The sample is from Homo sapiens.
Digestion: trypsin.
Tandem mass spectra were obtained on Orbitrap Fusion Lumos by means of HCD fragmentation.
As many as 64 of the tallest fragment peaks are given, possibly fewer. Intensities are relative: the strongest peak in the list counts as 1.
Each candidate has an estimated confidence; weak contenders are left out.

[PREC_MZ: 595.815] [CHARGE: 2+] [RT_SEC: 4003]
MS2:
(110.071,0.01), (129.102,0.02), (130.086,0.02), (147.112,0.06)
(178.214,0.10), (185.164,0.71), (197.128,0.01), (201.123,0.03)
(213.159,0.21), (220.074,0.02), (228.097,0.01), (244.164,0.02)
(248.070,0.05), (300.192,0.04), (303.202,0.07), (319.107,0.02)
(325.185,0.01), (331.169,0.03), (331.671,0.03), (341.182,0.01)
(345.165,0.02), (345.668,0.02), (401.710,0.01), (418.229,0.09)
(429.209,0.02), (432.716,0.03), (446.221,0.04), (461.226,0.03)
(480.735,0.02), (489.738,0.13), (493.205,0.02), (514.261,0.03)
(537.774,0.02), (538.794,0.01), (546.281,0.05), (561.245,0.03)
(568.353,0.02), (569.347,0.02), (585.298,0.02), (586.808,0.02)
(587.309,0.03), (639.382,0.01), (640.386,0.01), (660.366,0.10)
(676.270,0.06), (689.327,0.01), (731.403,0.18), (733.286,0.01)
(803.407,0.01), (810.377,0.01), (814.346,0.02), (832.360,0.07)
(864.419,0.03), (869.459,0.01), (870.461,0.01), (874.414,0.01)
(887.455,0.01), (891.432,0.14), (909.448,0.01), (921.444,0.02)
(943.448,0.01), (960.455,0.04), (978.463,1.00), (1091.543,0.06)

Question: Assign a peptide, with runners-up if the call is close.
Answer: VISC[Carbamidomethyl]AK[GG]DGVK (almost certain, 99%)

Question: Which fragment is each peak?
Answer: 129.102: y1-H2O, 130.086: y1-NH3, 147.112: y1, 185.164: a2, 201.123: internal IS, 213.159: b2, 220.074: internal SC[Carbamidomethyl]-CO, 248.070: internal SC[Carbamidomethyl], 300.192: b3, 303.202: y3, 319.107: internal SC[Carbamidomethyl]A, 418.229: y4, 429.209: internal AK[GG]D, 446.221: y7^2+, 480.735: y8-H2O^2+, 489.738: y8^2+, 514.261: internal K[GG]DGV, 546.281: y9^2+, 561.245: internal SC[Carbamidomethyl]AK[GG], 586.808: precursor-H2O^2+, 587.309: precursor-H2O^2+ M+1, 660.366: y5, 731.403: y6, 874.414: y7-NH3, 891.432: y7, 960.455: y8-H2O, 978.463: y8, 1091.543: y9

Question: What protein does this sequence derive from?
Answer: Proliferating cell nuclear antigen (PCNA, P12004), residues 159 to 168.

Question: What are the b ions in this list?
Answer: b2 and b3.

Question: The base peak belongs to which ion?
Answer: That's y8 at m/z 978.463, in other words the last 8 residues (SCAKDGVK), charge 1+.

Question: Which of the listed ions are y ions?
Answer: y1, y3, y4, y5, y6, y7, y8 and y9.